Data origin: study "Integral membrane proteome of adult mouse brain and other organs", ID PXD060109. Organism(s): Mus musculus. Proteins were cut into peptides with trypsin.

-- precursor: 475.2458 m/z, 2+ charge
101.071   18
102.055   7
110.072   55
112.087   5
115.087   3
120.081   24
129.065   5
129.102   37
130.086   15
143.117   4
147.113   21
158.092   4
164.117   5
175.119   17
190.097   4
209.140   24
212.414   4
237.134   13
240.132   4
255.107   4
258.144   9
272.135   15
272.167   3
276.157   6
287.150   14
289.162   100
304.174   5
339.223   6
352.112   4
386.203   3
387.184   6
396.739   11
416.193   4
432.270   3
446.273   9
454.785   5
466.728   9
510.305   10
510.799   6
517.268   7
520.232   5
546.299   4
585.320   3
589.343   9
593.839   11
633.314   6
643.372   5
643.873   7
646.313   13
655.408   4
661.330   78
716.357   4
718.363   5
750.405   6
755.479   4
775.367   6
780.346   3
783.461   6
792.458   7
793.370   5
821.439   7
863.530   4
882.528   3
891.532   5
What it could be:
- FRELDNR, very strong
PTMs: none | Molecular formula: C40H64N14O13 | Share of listed intensity explained: 43% | Bonds covered: 5 of 6 | Order not shown by the fragments: F1-R2
Marked peaks:
102.055: immonium E
112.087: immonium R-NH3
120.081: immonium F
158.092: y1-NH3
175.119: y1
272.135: y2-NH3
287.150: b2-NH3
289.162: y2
304.174: b2
416.193: b3-NH3
466.728: parent-NH3²⁺
517.268: y4
546.299: b4
646.313: y5
661.330: b5
775.367: b6